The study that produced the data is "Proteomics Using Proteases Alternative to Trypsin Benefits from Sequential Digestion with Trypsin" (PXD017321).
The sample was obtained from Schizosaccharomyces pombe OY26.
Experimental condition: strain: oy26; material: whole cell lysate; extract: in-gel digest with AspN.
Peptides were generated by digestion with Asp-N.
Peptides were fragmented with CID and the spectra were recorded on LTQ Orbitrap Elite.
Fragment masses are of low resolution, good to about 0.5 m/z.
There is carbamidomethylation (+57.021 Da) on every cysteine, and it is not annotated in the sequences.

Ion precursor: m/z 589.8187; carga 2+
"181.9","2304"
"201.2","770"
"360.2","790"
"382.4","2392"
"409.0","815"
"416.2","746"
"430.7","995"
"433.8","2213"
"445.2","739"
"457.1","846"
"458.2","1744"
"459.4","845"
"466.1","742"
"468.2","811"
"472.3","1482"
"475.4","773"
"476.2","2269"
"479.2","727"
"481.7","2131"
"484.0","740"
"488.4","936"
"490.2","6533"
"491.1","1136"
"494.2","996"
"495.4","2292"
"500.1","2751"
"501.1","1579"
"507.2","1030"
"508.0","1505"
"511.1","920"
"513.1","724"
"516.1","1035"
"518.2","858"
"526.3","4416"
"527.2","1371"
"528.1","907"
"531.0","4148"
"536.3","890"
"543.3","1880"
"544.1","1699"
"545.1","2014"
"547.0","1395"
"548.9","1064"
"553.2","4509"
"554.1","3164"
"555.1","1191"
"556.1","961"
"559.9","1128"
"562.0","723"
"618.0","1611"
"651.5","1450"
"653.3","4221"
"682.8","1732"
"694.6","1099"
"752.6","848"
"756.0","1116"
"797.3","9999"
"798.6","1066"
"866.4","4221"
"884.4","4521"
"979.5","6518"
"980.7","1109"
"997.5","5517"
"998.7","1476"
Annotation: y1 = 181.9, y3 = 382.4, b4-H2O = 409.0, y4 = 495.4, b5 = 526.3, b5 M+1 = 527.2, y6 = 653.3, b8 = 797.3, b9-H2O = 866.4, b9 = 884.4, b10-H2O = 979.5, b10-H2O M+1 = 980.7, b10 = 997.5
Best match: DPTIVSALSLY, 99%
PTMs: none; Calculated monoisotopic mass: 1177.6231 Da; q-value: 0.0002; From protein: Calcium-binding protein NCS-1 (ncs1, Q09711); Species: Schizosaccharomyces pombe; Precursor neutral mass: 1177.623 Da